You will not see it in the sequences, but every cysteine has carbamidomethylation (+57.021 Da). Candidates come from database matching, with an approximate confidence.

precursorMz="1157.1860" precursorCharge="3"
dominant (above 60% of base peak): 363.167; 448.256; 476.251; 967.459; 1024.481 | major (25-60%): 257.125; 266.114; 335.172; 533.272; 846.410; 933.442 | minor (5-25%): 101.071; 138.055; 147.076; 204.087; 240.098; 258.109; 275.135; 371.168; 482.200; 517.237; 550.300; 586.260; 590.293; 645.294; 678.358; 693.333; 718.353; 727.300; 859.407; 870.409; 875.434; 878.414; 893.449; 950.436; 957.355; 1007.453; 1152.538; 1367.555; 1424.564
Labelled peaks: y1 +Q = 147.076 | y2 +Q = 275.135 | y5 +GGQ = 517.237 | y6 +Q = 645.294 | y8 +PQ = 870.409 | y9 +P = 967.459 | y10 +G = 1024.481 | y11 +Q = 1152.538 | b6 = 550.300 | y2-H2O = 257.125 | y2-NH3 = 258.109 | y9-NH3 = 950.436 | y10-NH3 = 1007.453 | b3-NH3 = 266.114 | b4-NH3 = 363.167 | b5-NH3 = 476.251 | b6-NH3 = 533.272 | b7-NH3 = 590.293 | b8-NH3 = 718.353 | b9-NH3 = 846.410 | b10-NH3 = 933.442 | a1 = 101.071 | internal GGQQ = 371.168
Top candidate: QGPPLGGQQSQPSAGDGNQDDGPQQGPPQQGGQQQ as its M+1 isotope
How sure: 80%
Other possibilities: another sequence or form [20%]
Precursor neutral mass: 3468.536 Da (M+1 peak)

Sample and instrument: Organism of origin: Homo sapiens. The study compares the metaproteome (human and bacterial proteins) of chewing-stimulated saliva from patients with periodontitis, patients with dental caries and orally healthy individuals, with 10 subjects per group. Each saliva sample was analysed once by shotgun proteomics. Conditions of this sample: material: stimulated saliva; extract: LysC and trypsin digest; method: nano-LC C18 reversed phase, Q Exactive HF, top12 DDA HCD. Fragmentation method: HCD.